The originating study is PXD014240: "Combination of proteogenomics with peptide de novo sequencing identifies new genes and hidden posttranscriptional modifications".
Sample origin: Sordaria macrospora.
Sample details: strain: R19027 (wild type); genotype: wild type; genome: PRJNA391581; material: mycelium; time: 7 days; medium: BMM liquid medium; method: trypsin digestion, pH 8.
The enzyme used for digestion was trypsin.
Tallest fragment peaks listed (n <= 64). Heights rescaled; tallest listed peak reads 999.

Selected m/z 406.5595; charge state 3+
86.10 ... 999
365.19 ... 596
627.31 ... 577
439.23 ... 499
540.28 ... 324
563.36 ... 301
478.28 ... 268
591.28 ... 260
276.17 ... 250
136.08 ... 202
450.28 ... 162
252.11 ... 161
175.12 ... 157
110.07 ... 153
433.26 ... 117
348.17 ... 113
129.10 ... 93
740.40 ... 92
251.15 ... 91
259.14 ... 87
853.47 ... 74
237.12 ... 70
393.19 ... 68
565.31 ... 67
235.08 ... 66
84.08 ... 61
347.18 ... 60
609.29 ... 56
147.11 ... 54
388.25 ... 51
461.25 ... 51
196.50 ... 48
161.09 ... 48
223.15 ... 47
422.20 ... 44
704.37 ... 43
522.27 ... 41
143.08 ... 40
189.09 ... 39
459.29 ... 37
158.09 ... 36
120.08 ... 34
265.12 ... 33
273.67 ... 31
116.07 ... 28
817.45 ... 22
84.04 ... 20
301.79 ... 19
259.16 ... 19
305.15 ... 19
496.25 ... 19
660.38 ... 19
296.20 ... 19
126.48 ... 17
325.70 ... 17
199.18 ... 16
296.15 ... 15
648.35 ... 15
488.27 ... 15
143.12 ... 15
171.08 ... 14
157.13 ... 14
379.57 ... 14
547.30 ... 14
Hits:
- LNHLISTYTR | secure, 99%
Monoisotopic mass: 1216.6564 Da
Precursor error: +0.2 ppm
Explained intensity: 76%
Neutral mass: 1216.657 Da
Residues the ladder does not order: L1-H3
Peak annotations:
86.10 ... 999 [immonium L/I]
365.19 ... 596 [b3]
627.31 ... 577 [y5]
439.23 ... 499 [y3]
540.28 ... 324 [y4]
563.36 ... 301 [n/a]
478.28 ... 268 [b4]
591.28 ... 260 [n/a]
276.17 ... 250 [y2]
136.08 ... 202 [immonium Y]
450.28 ... 162 [a4]
252.11 ... 161 [internal NH]
175.12 ... 157 [y1]
110.07 ... 153 [immonium H]
433.26 ... 117 [n/a]
348.17 ... 113 [b3-NH3]
129.10 ... 93 [n/a]
740.40 ... 92 [y6]
251.15 ... 91 [internal HL]
259.14 ... 87 [y2-NH3]
853.47 ... 74 [y7]
237.12 ... 70 [internal TY-CO]
393.19 ... 68 [n/a]
565.31 ... 67 [n/a]
235.08 ... 66 [n/a]
84.08 ... 61 [n/a]
347.18 ... 60 [b3-H2O]
609.29 ... 56 [y5-H2O]
147.11 ... 54 [n/a]
388.25 ... 51 [n/a]
461.25 ... 51 [b4-NH3]
196.50 ... 48 [n/a]
161.09 ... 48 [internal ST-CO]
223.15 ... 47 [internal HL-CO]
422.20 ... 44 [y3-NH3]
704.37 ... 43 [n/a]
522.27 ... 41 [y4-H2O]
143.08 ... 40 [n/a]
189.09 ... 39 [internal ST]
459.29 ... 37 [n/a]
158.09 ... 36 [y1-NH3]
120.08 ... 34 [n/a]
265.12 ... 33 [internal TY]
273.67 ... 31 [n/a]
116.07 ... 28 [n/a]
817.45 ... 22 [n/a]
84.04 ... 20 [n/a]
301.79 ... 19 [n/a]
259.16 ... 19 [n/a]
305.15 ... 19 [y5-H2O(2+)]
496.25 ... 19 [n/a]
660.38 ... 19 [b6-H2O]
296.20 ... 19 [n/a]
126.48 ... 17 [n/a]
325.70 ... 17 [n/a]
199.18 ... 16 [n/a]
296.15 ... 15 [n/a]
648.35 ... 15 [n/a]
488.27 ... 15 [n/a]
143.12 ... 15 [n/a]
171.08 ... 14 [internal ST-H2O]
157.13 ... 14 [n/a]
379.57 ... 14 [n/a]
547.30 ... 14 [n/a]